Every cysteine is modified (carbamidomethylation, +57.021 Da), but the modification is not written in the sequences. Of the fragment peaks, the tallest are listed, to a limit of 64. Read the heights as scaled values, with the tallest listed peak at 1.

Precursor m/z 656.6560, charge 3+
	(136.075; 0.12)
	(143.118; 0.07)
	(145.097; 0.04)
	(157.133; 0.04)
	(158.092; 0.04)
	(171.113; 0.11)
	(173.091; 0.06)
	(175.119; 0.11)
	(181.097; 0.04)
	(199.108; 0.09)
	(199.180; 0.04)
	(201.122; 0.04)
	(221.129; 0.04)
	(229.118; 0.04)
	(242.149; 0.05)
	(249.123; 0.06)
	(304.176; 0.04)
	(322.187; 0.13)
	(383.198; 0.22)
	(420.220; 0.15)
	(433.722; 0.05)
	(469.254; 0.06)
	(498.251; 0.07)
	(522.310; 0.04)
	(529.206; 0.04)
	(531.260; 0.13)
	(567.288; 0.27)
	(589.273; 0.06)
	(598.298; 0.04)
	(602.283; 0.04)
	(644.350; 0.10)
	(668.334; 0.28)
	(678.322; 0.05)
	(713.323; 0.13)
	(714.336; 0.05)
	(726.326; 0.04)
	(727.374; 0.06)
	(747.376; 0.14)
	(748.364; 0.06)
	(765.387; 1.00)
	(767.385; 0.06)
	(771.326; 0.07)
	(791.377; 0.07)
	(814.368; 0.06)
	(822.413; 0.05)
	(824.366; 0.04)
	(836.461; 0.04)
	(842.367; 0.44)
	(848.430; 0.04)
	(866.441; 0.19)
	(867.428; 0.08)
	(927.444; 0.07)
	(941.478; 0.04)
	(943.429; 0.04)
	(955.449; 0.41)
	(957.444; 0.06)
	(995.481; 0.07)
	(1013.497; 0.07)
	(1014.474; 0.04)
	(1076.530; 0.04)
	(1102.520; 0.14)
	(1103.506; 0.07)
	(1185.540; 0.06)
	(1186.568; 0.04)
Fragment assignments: 175.119 (y1 +R) | 420.220 (y4 +SAS) | 567.288 (y5 +F) | 668.334 (y6 +T) | 765.387 (y7 +P) | 383.198 (y7^2) | 866.441 (y8 +T) | 433.722 (y8^2) | 1013.497 (y9 +F) | 322.187 (b3 +AIH) | 469.254 (b4 +F) | 598.298 (b5 +E) | 713.323 (b6 +D) | 842.367 (b7 +E) | 955.449 (b8 +L) | 1102.520 (b9 +F) | 602.283 (b10^2 +T) | 158.092 (y1-17) | 747.376 (y7-18) | 748.364 (y7-17) | 848.430 (y8-18) | 498.251 (y9-18^2) | 304.176 (b3-18) | 157.133 (a2) | 814.368 (a7) | 171.113 (int(TP-28)) | 181.097 (int(TP-18)) | 199.108 (int(TP)) | 221.129 (int(FT-28)) | 249.123 (int(FT)) | 529.206 (int(HFED))
First choice: AIHFEDELFTPTFSASR
Probability: 99%
Could also be: none
Modifications: none | Formula: C90H130N22O28 | Monoisotopic mass: 1966.9425 Da | Precursor mass error: +1.9 ppm | Matched intensity: 70% | Backbone bonds with an ion: 12 of 16 | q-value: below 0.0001 | Neutral mass: 1966.946 Da | Order not fixed by the main ion series: A1-H3, S14-S16

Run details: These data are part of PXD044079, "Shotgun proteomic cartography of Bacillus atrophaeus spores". The sample was obtained from Bacillus atrophaeus ATCC 9372. Recorded for this sample: strain: ATCC 9372; material: spores; extract: SDS-PAGE single band, trypsin digest. Digestion of the proteins employed trypsin. Tandem mass spectra were obtained on Q Exactive HF.